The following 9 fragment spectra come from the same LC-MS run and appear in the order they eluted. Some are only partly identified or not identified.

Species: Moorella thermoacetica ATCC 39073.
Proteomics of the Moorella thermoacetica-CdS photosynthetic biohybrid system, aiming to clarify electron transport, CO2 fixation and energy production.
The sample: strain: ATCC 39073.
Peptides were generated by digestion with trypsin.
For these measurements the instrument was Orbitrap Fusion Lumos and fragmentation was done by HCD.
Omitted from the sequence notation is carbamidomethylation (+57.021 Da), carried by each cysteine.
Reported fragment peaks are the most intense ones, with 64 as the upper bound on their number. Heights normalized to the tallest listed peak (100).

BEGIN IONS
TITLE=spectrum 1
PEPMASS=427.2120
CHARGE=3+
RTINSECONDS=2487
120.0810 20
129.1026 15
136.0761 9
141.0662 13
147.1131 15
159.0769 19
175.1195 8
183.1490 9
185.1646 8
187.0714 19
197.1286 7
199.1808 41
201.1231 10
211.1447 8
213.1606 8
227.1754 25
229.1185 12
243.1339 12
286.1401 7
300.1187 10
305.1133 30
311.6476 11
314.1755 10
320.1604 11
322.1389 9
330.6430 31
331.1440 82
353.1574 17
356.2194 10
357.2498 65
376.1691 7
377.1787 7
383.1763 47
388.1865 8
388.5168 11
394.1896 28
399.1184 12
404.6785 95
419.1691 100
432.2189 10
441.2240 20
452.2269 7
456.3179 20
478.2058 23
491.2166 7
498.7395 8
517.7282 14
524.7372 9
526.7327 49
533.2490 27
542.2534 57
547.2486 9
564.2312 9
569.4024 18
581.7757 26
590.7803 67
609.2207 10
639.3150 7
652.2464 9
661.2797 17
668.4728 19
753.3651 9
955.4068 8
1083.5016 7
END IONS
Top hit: no peptide assigned

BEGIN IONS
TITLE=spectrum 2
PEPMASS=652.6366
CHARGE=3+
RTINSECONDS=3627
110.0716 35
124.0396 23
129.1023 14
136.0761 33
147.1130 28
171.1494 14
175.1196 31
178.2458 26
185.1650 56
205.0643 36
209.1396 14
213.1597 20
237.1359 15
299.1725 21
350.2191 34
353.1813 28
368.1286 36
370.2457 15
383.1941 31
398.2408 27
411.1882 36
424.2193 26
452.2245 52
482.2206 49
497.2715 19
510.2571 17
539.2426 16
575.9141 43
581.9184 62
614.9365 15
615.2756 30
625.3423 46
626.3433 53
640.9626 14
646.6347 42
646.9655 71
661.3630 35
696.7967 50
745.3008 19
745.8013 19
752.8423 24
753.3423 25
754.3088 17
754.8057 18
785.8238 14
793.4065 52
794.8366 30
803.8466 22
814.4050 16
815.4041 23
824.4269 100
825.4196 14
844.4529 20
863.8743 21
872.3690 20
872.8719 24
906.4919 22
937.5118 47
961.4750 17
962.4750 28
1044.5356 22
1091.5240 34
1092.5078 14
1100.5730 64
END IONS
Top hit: no peptide assigned

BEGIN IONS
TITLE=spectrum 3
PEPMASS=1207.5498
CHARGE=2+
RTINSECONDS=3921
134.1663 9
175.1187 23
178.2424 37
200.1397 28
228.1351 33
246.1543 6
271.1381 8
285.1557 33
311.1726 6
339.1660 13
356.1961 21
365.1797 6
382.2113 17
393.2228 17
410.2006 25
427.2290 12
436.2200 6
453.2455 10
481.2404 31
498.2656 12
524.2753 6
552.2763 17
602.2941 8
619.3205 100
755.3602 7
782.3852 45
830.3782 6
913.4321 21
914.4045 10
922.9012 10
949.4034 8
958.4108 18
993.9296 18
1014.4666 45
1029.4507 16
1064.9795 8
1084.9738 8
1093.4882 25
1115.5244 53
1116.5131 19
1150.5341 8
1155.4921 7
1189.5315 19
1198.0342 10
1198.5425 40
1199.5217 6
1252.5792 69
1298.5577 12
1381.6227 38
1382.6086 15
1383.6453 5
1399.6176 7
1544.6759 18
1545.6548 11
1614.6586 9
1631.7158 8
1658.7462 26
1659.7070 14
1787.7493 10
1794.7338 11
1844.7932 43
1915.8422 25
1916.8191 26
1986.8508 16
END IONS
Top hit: NLGAAAAGENYEHTTMYPEFAR picked at isotope +1
Estimated probability: 99%
Other contenders: none found
Explained intensity: 81%; Backbone bonds with an ion: 19 of 21
Peak assignments: [(175.1187, "y1"), (246.1543, "y2"), (393.2228, "y3"), (619.3205, "y5"), (782.3852, "y6"), (913.4321, "y7"), (1014.4666, "y8"), (1115.5244, "y9"), (1252.5792, "y10"), (1381.6227, "y11"), (1544.6759, "y12"), (1658.7462, "y13"), (1787.7493, "y14"), (1844.7932, "y15"), (922.9012, "y15²⁺"), (1915.8422, "y16"), (958.4108, "y16²⁺"), (1986.8508, "y17"), (993.9296, "y17²⁺"), (1029.4507, "y18²⁺"), (1064.9795, "y19²⁺"), (1093.4882, "y20²⁺"), (228.1351, "b2"), (285.1557, "b3"), (356.1961, "b4"), (427.2290, "b5"), (498.2656, "b6"), (755.3602, "b9"), (1298.5577, "b13"), (1399.6176, "b14"), (1631.7158, "b16"), (602.2941, "y5-NH3"), (949.4034, "y16-H2O²⁺"), (1084.9738, "y20-NH3²⁺"), (339.1660, "b4-NH3"), (410.2006, "b5-NH3"), (481.2404, "b6-NH3"), (552.2763, "b7-NH3"), (1382.6086, "b14-NH3"), (1614.6586, "b16-NH3"), (200.1397, "a2"), (1198.0342, "precursor-H2O²⁺"), (1198.5425, "precursor-NH3²⁺"), (271.1381, "int(GAAA)")]

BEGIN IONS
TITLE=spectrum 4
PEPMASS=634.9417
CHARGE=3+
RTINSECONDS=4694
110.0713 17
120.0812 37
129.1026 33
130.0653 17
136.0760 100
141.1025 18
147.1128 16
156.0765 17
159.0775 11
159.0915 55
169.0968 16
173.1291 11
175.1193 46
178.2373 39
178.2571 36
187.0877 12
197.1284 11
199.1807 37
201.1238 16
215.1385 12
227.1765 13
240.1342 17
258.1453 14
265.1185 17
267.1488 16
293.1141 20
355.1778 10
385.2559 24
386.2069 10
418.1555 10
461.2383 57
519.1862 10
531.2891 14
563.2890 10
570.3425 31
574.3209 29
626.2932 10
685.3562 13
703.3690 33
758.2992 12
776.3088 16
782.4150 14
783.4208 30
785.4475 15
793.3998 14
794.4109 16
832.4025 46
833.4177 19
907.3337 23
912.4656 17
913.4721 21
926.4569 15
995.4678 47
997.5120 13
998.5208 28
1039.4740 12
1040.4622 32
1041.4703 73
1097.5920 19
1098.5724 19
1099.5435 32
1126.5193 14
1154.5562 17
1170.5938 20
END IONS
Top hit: TGAECAWMYEEIGQEK picked at isotope +1
Estimated probability: 99%
Other contenders: none found
Explained intensity: 37%; Backbone bonds with an ion: 9 of 15; Taxon: Moorella thermoacetica
Peak assignments: [(147.1128, "y1"), (461.2383, "y4"), (574.3209, "y5"), (703.3690, "y6"), (832.4025, "y7"), (995.4678, "y8"), (1126.5193, "y9"), (159.0775, "b2"), (519.1862, "b5"), (776.3088, "b7"), (907.3337, "b8"), (129.1026, "y1-H2O"), (258.1453, "y2-H2O"), (386.2069, "y3-H2O"), (685.3562, "y6-H2O"), (758.2992, "b7-H2O"), (418.1555, "int(CAW)"), (136.0760, "immonium Y"), (159.0915, "immonium W")]

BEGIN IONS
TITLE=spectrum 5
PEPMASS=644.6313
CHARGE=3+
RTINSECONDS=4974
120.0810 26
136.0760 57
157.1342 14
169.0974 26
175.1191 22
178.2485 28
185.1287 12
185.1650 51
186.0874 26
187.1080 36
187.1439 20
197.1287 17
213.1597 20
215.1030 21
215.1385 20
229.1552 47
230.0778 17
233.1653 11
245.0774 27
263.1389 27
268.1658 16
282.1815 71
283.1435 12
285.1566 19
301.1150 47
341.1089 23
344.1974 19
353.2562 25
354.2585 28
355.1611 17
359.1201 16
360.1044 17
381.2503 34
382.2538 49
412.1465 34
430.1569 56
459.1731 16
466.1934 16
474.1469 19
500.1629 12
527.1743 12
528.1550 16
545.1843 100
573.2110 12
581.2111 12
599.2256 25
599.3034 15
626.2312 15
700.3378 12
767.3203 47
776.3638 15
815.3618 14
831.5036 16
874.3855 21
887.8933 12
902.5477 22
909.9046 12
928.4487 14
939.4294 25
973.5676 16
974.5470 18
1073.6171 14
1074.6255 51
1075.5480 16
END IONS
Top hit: LATLPEFNAQAAEEAYR, carrying a calcium ion in place of two protons (+37.947 Da) at an undetermined site
Estimated probability: 25%
Other contenders: none found
Peak assignments: [(175.1191, "y1"), (767.3203, "y13²⁺"), (874.3855, "y15²⁺"), (909.9046, "y16²⁺"), (185.1287, "b2"), (268.1658, "b3-H2O"), (381.2503, "b4-H2O"), (157.1342, "a2"), (120.0810, "immonium F"), (136.0760, "immonium Y")]

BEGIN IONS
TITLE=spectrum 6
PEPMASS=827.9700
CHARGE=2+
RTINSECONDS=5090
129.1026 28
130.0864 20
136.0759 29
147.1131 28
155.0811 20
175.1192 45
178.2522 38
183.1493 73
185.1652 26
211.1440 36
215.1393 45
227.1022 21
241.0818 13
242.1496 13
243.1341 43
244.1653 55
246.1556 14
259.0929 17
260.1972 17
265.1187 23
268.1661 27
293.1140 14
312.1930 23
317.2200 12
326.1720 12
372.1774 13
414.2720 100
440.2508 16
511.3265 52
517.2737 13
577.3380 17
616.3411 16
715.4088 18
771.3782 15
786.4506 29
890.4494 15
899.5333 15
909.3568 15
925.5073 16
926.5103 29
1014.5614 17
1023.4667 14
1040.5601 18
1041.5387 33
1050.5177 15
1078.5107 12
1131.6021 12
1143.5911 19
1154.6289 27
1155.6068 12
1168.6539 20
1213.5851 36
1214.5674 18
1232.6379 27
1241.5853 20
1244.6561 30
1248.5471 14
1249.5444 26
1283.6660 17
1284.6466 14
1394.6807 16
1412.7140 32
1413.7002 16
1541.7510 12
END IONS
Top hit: IVPITGAIM[Oxidation]TMPGLPK
Estimated probability: 55%
Other contenders: IVPITGAIMTM[Oxidation]PGLPK (prob. 30%)
The doubt is over which residue is modified.
Peak assignments (top candidate): [(147.1131, "y1"), (244.1653, "y2"), (414.2720, "y4"), (511.3265, "y5"), (890.4494, "y8"), (1131.6021, "y11"), (1232.6379, "y12"), (129.1026, "y1-H2O"), (130.0864, "y1-NH3"), (185.1652, "a2"), (242.1496, "int(GAI)"), (268.1661, "int(PGL)"), (312.1930, "int(PIT)"), (440.2508, "int(PITGA)")]

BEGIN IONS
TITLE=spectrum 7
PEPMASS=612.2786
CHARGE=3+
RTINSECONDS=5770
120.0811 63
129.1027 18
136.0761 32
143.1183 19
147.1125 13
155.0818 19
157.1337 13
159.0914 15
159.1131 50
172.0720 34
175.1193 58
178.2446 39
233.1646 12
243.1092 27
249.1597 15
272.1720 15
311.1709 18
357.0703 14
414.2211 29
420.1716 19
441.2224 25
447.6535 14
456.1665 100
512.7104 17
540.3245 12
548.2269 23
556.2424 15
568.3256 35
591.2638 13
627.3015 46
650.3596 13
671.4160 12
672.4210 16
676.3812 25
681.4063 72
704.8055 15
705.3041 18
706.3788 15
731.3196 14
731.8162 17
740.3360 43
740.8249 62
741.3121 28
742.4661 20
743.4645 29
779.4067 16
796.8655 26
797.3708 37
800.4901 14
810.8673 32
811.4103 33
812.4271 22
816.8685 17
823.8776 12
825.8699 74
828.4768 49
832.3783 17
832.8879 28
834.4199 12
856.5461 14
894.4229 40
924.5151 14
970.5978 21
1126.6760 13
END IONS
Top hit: GNALAAMEDIALWHER and a calcium ion in place of two protons (+37.947 Da), position not fixed by the fragments
Estimated probability: 90%
Other contenders: none found
Peak assignments: [(175.1193, "y1"), (441.2224, "y3"), (627.3015, "y4"), (924.5151, "y7"), (704.8055, "y11²⁺"), (796.8655, "y13²⁺"), (832.3783, "y14²⁺"), (172.0720, "b2"), (243.1092, "b3"), (731.3196, "y12-H2O²⁺"), (731.8162, "y12-NH3²⁺"), (823.8776, "y14-NH3²⁺"), (159.0914, "immonium W"), (705.3041, "y11²⁺+i"), (797.3708, "y13²⁺+i")]

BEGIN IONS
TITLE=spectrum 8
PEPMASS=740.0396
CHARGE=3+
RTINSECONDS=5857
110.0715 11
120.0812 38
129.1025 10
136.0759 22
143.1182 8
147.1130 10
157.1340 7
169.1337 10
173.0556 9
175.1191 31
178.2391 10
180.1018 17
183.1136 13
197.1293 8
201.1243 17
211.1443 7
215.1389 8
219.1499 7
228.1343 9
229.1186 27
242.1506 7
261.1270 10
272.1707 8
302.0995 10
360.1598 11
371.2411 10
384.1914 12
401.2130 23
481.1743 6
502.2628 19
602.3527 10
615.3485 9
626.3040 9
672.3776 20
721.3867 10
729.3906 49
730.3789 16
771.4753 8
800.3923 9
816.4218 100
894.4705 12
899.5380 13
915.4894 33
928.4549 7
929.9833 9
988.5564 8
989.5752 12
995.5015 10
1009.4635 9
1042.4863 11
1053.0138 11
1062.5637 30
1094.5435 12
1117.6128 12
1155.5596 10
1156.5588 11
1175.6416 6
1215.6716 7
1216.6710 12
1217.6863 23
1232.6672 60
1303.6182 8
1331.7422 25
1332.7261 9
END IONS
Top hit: LDMAGFN[Deamidated]HVGIFVSGGLTPER
Estimated probability: 90%
Other contenders: none found
Explained intensity: 61%; Backbone bonds with an ion: 16 of 20
Peak assignments: [(175.1191, "y1"), (401.2130, "y3"), (502.2628, "y4"), (615.3485, "y5"), (672.3776, "y6"), (729.3906, "y7"), (816.4218, "y8"), (915.4894, "y9"), (1062.5637, "y10"), (1175.6416, "y11"), (1232.6672, "y12"), (1331.7422, "y13"), (894.4705, "y17²⁺"), (929.9833, "y18²⁺"), (995.5015, "y19²⁺"), (1053.0138, "y20²⁺"), (229.1186, "b2"), (360.1598, "b3"), (1156.5588, "b11"), (1303.6182, "b12"), (384.1914, "y3-NH3"), (201.1243, "a2"), (197.1293, "int(LT-H2O)"), (215.1389, "int(LT)"), (228.1343, "int(GGL)"), (110.0715, "immonium H"), (120.0812, "immonium F")]

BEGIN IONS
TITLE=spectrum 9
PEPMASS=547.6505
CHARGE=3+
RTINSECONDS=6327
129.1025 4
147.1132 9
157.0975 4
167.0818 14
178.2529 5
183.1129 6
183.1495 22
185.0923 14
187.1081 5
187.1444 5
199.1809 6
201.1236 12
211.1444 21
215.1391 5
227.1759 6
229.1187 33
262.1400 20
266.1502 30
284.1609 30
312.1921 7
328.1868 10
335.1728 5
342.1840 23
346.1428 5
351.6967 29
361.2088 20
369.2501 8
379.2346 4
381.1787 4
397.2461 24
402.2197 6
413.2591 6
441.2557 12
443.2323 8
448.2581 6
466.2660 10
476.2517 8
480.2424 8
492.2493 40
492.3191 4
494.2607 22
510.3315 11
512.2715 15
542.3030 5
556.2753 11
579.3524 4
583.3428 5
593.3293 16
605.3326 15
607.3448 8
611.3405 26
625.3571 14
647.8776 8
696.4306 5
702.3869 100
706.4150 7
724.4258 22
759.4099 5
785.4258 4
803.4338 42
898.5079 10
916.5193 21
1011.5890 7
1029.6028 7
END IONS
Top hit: IDVPSVLLTPIMVDK picked at isotope +1
Estimated probability: 99%
Other contenders: none found
Explained intensity: 86%; Backbone bonds with an ion: 12 of 14; Taxon: Moorella thermoacetica
Peak assignments: [(147.1132, "y1"), (262.1400, "y2"), (361.2088, "y3"), (492.2493, "y4"), (605.3326, "y5"), (702.3869, "y6"), (351.6967, "y6²⁺"), (803.4338, "y7"), (402.2197, "y7²⁺"), (916.5193, "y8"), (1029.6028, "y9"), (706.4150, "y13²⁺"), (229.1187, "b2"), (328.1868, "b3"), (512.2715, "b5"), (611.3405, "b6"), (724.4258, "b7"), (129.1025, "y1-H2O"), (785.4258, "y7-H2O"), (898.5079, "y8-H2O"), (1011.5890, "y9-H2O"), (647.8776, "y12-H2O²⁺"), (494.2607, "b5-H2O"), (593.3293, "b6-H2O"), (201.1236, "a2"), (583.3428, "a6"), (696.4306, "a7"), (157.0975, "int(PS-CO)"), (167.0818, "int(PS-H2O)"), (183.1495, "int(PI-CO)"), (185.0923, "int(PS)"), (187.1081, "int(SV)"), (187.1444, "int(LT-CO)"), (199.1809, "int(LL-CO)"), (211.1444, "int(PI)"), (215.1391, "int(LT)"), (227.1759, "int(LL)"), (266.1502, "int(VPS-H2O)"), (284.1609, "int(VPS)"), (312.1921, "int(LTP)"), (342.1840, "int(PIM)"), (346.1428, "int(MVD)"), (397.2461, "int(PSVL)"), (441.2557, "int(PIMV)"), (443.2323, "int(TPIM)"), (510.3315, "int(PSVLL)")]